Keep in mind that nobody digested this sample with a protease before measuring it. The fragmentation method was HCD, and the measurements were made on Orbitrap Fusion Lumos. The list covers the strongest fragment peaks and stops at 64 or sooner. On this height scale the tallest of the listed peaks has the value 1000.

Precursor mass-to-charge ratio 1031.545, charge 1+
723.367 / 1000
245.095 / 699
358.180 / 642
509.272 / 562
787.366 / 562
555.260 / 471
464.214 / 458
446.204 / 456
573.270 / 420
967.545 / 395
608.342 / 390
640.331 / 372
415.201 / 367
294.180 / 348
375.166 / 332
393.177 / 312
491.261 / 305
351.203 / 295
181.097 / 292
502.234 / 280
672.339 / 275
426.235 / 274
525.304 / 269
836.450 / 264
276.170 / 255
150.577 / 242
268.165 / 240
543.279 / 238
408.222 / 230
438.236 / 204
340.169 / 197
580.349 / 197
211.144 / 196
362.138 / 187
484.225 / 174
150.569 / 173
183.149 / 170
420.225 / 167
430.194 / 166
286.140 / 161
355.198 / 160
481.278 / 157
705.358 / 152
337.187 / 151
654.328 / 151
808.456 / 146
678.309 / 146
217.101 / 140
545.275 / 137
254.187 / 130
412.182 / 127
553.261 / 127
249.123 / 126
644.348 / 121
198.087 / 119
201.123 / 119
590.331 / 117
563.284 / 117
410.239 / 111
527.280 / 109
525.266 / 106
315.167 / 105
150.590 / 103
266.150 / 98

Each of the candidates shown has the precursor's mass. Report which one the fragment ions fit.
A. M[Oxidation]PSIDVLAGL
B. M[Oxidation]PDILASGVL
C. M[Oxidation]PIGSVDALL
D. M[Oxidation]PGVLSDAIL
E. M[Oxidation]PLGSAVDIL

Answer E: M[Oxidation]PLGSAVDIL. Matching b and y ions: 1 for A, 1 for B, 5 for C, 2 for D and 7 for E.

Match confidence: 99%
Fragment assignments:
181.097: b2-CH4SO+
217.101: a2+
245.095: b2+
268.165: internal-PLG
286.140: internal-AVD
294.180: b3-CH4SO+
315.167: internal-GSAV
351.203: b4-CH4SO+
355.198: internal-PLGS
358.180: b3+
415.201: b4+
426.235: internal-PLGSA
438.236: b5-CH4SO+
484.225: b5-H2O+
502.234: b5+
509.272: b6-CH4SO+
525.304: internal-PLGSAV
545.275: a6+
555.260: b6-H2O+
573.270: b6+
608.342: b7-CH4SO+
644.348: a7+
654.328: b7-H2O+
672.339: b7+
723.367: b8-CH4SO+
787.366: b8+
836.450: b9-CH4SO+
967.545: parent-CH4SO+